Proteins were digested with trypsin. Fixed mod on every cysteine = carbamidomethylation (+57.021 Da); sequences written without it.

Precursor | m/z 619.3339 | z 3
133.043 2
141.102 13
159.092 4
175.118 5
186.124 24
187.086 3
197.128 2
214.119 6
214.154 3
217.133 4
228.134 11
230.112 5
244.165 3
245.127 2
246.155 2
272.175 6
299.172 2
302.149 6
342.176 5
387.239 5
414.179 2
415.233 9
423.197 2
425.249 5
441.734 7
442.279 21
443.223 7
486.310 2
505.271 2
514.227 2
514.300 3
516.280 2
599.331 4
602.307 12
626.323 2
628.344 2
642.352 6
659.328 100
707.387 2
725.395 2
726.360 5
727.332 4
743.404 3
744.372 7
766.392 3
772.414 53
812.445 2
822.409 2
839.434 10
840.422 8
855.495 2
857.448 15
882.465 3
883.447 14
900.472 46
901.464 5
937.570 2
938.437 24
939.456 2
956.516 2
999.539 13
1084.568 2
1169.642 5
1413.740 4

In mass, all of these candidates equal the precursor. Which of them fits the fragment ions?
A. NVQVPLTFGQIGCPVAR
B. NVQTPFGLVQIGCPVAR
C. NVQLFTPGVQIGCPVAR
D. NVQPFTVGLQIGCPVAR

B fits best. Count the b and y ions that match: 11 for A, 17 for B, 13 for C and 12 for D.

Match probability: 0.99
Assignments:
ion	m/z
y1	175.118
y2	246.155
y4	442.279
y5	602.307
y6	659.328
y7	772.414
y8	900.472
y9	999.539
y11	1169.642
y13++	707.387
b2	214.119
b3	342.176
b4	443.223
b7	744.372
b8	857.448
b9	956.516
b10	1084.568
y4-NH3	425.249
y8-NH3	883.447
b7-H2O	726.360
b7-NH3	727.332
b8-H2O	839.434
b8-NH3	840.422
a2	186.124
int(PV)	197.128
int(PF-CO)	217.133
int(VQ)	228.134
int(QT)	230.112
int(PF)	245.127
int(QIG)	299.172
int(PFG)	302.149
int(GCPV)	414.179
int(PFGL)	415.233
int(PFGLV)	514.300
imm(C(cam))	133.043